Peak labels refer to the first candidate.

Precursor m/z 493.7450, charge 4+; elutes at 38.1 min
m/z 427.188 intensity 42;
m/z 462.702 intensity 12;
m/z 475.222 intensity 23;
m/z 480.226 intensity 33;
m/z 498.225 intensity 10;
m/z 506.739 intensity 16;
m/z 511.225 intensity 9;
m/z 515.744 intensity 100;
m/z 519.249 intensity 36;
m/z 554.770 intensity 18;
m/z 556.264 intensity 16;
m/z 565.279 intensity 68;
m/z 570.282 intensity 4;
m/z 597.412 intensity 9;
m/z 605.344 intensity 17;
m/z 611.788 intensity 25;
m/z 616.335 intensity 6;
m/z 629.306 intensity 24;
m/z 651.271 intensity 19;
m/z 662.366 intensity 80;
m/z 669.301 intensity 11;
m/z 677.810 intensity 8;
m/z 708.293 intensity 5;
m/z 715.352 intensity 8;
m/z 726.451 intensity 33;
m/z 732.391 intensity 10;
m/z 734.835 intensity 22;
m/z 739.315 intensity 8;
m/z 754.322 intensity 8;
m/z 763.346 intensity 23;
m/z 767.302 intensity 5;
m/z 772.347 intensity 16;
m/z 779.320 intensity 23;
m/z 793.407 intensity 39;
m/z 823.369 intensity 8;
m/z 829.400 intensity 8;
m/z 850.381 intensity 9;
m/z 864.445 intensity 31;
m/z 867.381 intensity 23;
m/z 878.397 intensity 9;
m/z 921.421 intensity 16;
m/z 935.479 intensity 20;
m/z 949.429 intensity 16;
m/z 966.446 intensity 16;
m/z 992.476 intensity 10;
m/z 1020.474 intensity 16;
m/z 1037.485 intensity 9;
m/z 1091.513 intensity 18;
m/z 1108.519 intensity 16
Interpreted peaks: 605.344 = y5, 662.366 = y6 +G, 793.407 = y7 +M, 864.445 = y8 +A, 935.479 = y9 +A, 739.315 = b8, 867.381 = b9 +Q, 966.446 = b10 +V, 1037.485 = b11 +A, 1108.519 = b12 +A, 475.222 = y4-NH3, 677.810 = y13-H2O++, 734.835 = y15-H2O++, 921.421 = y19-NH3++, 949.429 = b10-NH3, 1020.474 = b11-NH3, 1091.513 = b12-NH3
Top candidate: LTGITGGDQVAAAMGIYGPR with an aluminium ion in place of three protons (+23.958 Da) (unlocalised) (confidence 40%)
Precursor neutral mass: 1970.951 Da

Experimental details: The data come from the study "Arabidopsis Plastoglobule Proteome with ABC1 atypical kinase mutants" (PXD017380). Material from Arabidopsis thaliana was analysed. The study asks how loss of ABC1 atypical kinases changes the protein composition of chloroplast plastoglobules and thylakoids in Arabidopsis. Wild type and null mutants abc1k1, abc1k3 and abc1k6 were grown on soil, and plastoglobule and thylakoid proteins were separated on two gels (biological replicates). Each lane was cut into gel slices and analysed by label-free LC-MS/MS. Sample details: strain: Col-0; time: 2.5 weeks growth; medium: soil, 16 hour photoperiod. Enzymatic digestion was performed using trypsin. The data come from Q Exactive.